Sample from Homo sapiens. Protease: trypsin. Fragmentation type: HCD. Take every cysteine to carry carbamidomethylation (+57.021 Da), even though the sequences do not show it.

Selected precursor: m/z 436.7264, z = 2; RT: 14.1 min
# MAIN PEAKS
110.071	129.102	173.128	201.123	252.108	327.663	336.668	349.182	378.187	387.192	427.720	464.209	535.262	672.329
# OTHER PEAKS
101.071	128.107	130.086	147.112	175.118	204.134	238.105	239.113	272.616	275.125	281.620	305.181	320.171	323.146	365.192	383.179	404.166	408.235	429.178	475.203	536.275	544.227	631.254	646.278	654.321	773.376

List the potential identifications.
{"VTHTETGK": "99%"}

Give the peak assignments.
mz,ion
336.668,y6++
387.192,y7++
110.071,imm(H)
672.329,y6
173.128,a2
129.102,y1-H2O
327.663,y6-H2O++
378.187,y7-H2O++
201.123,b2
427.720,prec-H2O++
147.112,y1
773.376,y7
305.181,y3
239.113,internal-TH
130.086,y1-NH3
204.134,y2
654.321,y6-H2O
320.171,b3-H2O